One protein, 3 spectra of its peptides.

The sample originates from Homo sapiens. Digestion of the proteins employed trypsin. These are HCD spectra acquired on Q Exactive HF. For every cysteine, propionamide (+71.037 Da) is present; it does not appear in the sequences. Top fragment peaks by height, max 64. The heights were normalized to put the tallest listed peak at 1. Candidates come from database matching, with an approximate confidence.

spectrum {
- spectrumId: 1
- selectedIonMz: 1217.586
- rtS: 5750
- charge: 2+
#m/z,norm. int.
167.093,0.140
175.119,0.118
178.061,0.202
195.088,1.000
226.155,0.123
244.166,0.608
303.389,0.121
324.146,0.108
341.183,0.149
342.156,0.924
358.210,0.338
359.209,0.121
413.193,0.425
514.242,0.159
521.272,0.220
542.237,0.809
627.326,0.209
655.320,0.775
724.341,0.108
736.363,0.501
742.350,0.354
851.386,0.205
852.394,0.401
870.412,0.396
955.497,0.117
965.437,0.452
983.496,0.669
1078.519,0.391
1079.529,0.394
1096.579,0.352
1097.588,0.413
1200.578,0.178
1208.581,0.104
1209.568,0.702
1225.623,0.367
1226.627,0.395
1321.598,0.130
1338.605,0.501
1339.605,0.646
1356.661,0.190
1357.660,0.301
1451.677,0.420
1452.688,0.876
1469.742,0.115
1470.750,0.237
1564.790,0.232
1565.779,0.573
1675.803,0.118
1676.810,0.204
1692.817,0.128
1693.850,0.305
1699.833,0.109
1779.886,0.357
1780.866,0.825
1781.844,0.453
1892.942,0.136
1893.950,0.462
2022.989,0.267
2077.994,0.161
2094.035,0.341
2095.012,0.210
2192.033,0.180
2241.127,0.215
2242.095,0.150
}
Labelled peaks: 167.093 a2; 195.088 b2; 226.155 y2-H2O; 244.166 y2; 324.146 b3-H2O; 341.183 y3-NH3; 342.156 b3; 358.210 y3; 413.193 b4; 514.242 a5; 521.272 y4; 542.237 b5; 627.326 a6; 655.320 b6; 724.341 b7-H2O; 736.363 y6; 742.350 b7; 851.386 y7; 852.394 b8-H2O; 870.412 b8; 955.497 a9; 965.437 y8; 983.496 b9; 1078.519 y9; 1079.529 y9 M+1; 1096.579 b10; 1097.588 b10 M+1; 1208.581 prec-H2O²⁺; 1209.568 y10; 1225.623 b11; 1226.627 b11 M+1; 1338.605 y11; 1339.605 y11 M+1; 1356.661 b12; 1357.660 b12 M+1; 1451.677 y12; 1469.742 b13; 1565.779 b14-H2O; 1675.803 y14-NH3; 1676.810 y14-NH3 M+1; 1692.817 y14; 1892.942 y16
Peptide candidates:
1. GHFAELSQLLEMLNDSQYNPK (99%)

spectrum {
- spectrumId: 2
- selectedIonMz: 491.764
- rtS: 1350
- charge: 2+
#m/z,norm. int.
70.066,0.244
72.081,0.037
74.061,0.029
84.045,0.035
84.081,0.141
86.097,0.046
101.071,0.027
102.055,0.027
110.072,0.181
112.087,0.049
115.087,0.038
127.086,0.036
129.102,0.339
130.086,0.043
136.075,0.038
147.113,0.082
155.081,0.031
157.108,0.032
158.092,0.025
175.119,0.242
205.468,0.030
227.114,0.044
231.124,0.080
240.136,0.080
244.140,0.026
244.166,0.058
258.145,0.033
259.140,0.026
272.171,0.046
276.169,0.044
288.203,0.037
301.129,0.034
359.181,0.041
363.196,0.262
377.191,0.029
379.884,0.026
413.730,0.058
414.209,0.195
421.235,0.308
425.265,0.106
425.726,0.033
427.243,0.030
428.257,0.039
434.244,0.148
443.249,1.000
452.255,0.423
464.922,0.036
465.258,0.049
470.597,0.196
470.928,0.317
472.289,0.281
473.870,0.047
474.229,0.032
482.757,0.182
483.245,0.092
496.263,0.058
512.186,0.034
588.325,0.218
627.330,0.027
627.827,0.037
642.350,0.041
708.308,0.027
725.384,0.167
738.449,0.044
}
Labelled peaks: 84.045 E-H2O immonium; 84.081 K-NH3 immonium; 86.097 L/I immonium; 102.055 a1; 110.072 H immonium; 112.087 R-NH3 immonium; 136.075 Y immonium; 157.108 y1-H2O; 158.092 y1-NH3; 175.119 y1; 240.136 b2-H2O; 258.145 b2; 288.203 y2; 363.196 y5²⁺; 377.191 b3-H2O; 425.265 y3; 427.243 y6²⁺; 482.757 prec-H2O²⁺; 588.325 y4; 725.384 y5
Peptide candidates:
1. EKHYHLR (99%)

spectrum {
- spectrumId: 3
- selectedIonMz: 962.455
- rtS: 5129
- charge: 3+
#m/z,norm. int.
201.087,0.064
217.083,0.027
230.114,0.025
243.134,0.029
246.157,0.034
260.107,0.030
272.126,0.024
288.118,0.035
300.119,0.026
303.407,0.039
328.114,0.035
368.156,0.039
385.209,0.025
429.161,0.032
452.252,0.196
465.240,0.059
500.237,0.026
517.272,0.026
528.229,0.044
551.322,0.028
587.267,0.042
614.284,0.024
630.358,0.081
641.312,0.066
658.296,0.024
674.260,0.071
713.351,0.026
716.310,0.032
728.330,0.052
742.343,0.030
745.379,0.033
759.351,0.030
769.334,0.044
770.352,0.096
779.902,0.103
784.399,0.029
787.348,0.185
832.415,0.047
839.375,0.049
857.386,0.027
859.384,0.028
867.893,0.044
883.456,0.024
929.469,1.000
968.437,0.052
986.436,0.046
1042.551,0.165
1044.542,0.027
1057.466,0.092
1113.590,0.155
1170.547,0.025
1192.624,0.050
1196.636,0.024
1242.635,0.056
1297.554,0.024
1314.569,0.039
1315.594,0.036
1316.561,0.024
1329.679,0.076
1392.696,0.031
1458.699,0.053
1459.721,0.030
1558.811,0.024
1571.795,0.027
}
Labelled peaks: 201.087 b2; 217.083 int ES; 243.134 int IE; 246.157 y2; 272.126 b3; 288.118 int AES; 300.119 int PSD; 328.114 int PDD; 385.209 int IAAE; 429.161 int PDDT; 465.240 y9²⁺; 517.272 y5; 528.229 int PDDTV; 630.358 y6; 641.312 int PDDTVI; 674.260 b7; 745.379 y7; 759.351 a8; 769.334 b8-H2O; 787.348 b8; 832.415 y8; 929.469 y9; 1042.551 y10; 1113.590 y11; 1242.635 y12; 1314.569 b13; 1329.679 y13; 1458.699 y14; 1571.795 y15
Peptide candidates:
1. AEAESDALPDDTVIESEALPSDIAAEAR (99%)

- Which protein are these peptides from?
  ATP-dependent RNA helicase DDX24 (DDX24, Q9GZR7).

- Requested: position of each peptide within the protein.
  AEAESDALPDDTVIESEALPSDIAAEAR (291-318), EKHYHLR (454-460), GHFAELSQLLEMLNDSQYNPK (480-500).

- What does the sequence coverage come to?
  7% of the sequence (56 out of 859 residues).